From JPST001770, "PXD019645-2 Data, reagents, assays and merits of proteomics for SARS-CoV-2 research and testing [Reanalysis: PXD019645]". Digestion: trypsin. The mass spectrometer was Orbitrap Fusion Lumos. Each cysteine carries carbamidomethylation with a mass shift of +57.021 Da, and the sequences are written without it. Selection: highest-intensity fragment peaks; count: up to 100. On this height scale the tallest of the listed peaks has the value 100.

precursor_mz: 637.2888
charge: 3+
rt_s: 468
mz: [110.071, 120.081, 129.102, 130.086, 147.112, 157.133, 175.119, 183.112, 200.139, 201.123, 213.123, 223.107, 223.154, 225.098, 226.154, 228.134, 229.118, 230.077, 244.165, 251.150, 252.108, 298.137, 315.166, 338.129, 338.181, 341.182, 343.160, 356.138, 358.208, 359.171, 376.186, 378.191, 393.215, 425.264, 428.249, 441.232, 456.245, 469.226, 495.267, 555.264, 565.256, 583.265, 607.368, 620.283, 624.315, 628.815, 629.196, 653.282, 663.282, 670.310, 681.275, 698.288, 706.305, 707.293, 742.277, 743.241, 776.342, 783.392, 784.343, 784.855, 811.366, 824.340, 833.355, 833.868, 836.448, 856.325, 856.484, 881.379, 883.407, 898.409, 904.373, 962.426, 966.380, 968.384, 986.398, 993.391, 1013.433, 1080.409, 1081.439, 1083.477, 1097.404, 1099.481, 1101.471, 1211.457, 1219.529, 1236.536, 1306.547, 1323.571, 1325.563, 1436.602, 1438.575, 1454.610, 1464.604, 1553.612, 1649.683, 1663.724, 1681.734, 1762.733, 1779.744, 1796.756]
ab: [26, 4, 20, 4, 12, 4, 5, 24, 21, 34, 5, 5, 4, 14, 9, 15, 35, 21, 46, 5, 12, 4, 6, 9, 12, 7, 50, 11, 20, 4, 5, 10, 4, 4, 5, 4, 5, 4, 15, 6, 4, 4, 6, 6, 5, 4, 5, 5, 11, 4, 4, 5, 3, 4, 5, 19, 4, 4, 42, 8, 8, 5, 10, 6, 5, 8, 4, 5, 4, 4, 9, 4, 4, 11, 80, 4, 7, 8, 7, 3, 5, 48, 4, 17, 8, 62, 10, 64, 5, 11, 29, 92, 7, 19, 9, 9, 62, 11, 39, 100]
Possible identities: {"LDNLMSHLSDCEHNPK": 0.99}
Molecular formula: C78H124N24O28S2; Theoretical neutral mass: 1908.8458 Da; Error: -0.7 ppm; Matched intensity: 73%; Cleavages seen: 14 of 15; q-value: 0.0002; Precursor neutral mass: 1908.845 Da; Residues whose order the peaks leave open: S9-D10
Peak labels: y15 at 1796.756 | y12 at 1454.610 | y8 at 986.398 | y11 at 1323.571 | y14 at 1681.734 | y10 at 1236.536 | b3 at 343.160 | y9 at 1099.481 | y2 at 244.165 | y6 at 784.343 | y15-NH3 at 1779.744 | b2 at 229.118 | a2 at 201.123 | immonium H at 110.071 | internal-DN at 230.077 | internal-NL-CO at 200.139 | y3 at 358.208 | y1-H2O at 129.102 | y4 at 495.267 | internal-NL at 228.134 | internal-SH at 225.098 | internal-HN at 252.108 | internal-SHL at 338.181 | y1 at 147.112 | internal-MSH at 356.138 | y8-H2O at 968.384 | y12-H2O at 1436.602 | y11-NH3 at 1306.547 | y2-H2O at 226.154 | internal-MSH-H2O at 338.129 | y14-H2O at 1663.724 | b7 at 811.366 | y3-NH3 at 341.182 | a3 at 315.166 | a4 at 428.249 | y5 at 624.315 | y11-H2O++ at 653.282 | internal-HL at 251.150 | b4 at 456.245 | internal-HL-CO at 223.154 | internal-NLM at 359.171 | y1-NH3 at 130.086